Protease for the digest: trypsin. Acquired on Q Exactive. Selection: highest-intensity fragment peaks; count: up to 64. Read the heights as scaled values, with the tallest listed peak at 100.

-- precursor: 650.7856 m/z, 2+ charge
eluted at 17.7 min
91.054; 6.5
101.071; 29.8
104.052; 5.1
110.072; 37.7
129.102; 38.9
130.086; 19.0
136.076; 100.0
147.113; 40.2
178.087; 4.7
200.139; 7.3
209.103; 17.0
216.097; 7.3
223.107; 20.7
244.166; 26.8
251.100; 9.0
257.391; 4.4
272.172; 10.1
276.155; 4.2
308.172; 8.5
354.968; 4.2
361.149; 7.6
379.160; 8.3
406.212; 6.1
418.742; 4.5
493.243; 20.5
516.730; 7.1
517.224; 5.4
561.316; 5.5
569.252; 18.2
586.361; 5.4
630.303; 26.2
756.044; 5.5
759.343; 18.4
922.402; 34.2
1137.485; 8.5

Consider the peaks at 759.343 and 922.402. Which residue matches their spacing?
Gap 163.059: tyrosine (Y), residue mass 163.063.

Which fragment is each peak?
147.113 → y1 +K
406.212 → y3 +C[+57.0215]V
493.243 → y4 +S
630.303 → y5 +H
759.343 → y6 +E
922.402 → y7 +Y
1137.485 → y9 +SQ
569.252 → y9(2+)
251.100 → b2 +YS
379.160 → b3 +Q
129.102 → y1-H2O
130.086 → y1-NH3
516.730 → y8-H2O(2+)
517.224 → y8-NH3(2+)
361.149 → b3-H2O
223.107 → a2
216.097 → int. SQ
101.071 → immonium Q
110.072 → immonium H
136.076 → immonium Y

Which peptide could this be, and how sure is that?
YSQYEHSC[+57.0215]VK
How sure: high, 99%